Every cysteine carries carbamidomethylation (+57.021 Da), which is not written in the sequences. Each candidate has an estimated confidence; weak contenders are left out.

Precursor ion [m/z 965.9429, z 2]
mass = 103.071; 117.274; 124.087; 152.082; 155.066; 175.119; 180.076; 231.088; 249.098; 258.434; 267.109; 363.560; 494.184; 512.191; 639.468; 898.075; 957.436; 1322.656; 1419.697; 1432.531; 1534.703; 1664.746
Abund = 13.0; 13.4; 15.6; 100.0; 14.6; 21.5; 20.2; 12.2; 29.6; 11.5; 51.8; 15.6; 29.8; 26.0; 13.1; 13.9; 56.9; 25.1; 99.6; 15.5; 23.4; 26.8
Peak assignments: y1 +R 175.119, y11 1322.656, y12 +P 1419.697, b1 +(+42.01)-H 180.076, b2 +S 267.109, b4 +MN 512.191, b2-H2O 249.098, b4-H2O 494.184, a1 152.082, precursor-NH3^2+ 957.436
Candidate: (+42.01)-HSMNPFCEIAVEEAVR, 40%
Precursor neutral mass: 1929.871 Da

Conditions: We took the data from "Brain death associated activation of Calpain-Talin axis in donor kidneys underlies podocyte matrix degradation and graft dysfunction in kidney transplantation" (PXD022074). Sampled organism(s): Homo sapiens. Experimental condition: run type: fraction series; material: kidney cortex biopsy, pooled; fraction: gel slice 18. The peptides result from digestion with trypsin. The mass spectrometer used for acquisition was Q Exactive HF.